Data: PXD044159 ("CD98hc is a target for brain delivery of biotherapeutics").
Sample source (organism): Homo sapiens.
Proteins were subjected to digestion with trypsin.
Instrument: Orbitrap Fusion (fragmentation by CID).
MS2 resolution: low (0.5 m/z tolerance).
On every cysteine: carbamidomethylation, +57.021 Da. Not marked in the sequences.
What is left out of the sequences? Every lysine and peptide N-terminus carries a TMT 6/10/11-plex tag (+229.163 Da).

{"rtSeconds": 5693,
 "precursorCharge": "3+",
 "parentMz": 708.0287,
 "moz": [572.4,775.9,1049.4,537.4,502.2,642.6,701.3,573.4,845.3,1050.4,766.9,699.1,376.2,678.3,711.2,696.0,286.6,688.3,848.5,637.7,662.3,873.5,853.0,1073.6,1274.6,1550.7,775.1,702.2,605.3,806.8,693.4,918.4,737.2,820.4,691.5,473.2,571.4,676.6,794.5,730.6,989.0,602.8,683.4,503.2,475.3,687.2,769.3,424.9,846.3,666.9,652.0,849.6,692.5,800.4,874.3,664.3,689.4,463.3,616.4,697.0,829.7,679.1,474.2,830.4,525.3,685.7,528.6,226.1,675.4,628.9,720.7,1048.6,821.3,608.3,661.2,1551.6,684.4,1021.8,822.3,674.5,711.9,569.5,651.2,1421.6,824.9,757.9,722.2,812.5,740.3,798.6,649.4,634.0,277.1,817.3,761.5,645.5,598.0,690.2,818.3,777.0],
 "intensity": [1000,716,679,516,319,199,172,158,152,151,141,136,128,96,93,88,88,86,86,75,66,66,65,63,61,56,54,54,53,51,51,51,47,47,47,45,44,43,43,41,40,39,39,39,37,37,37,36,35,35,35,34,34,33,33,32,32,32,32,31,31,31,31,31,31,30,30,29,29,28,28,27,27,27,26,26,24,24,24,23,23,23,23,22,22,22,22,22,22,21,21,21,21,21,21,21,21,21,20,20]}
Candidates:
1) GACSTPDMPQFEPVK [almost certain, 99%]
Formula: C87[13C]8H150N20[15N]2O28S2 | Share of listed intensity explained: 60% | Source protein: Band 4.1-like protein 1 (EPB41L1, Q9H4G0)
Ion assignments:
376.2: y1+ +K
475.3: y2+ +V
572.4: y3+ +P
286.6: y3++
701.3: y4+ +E
848.5: y5+ +F
1073.6: y7+ +PQ
537.4: y7++
602.8: y8++ +M
605.3: b4+
1049.4: b8+
1274.6: b10+ +PQ
637.7: b10++
1421.6: b11+ +F
711.2: b11++
1550.7: b12+ +E
775.9: b12++
683.4: y4-H2O+
688.3: b5-H2O+
766.9: b12-H2O++
678.3: a5+
573.4: y3+ iso1
689.4: b5-H2O+ iso1
702.2: y4+ iso1
849.6: y5+ iso1
1050.4: b8+ iso1
1551.6: b12+ iso1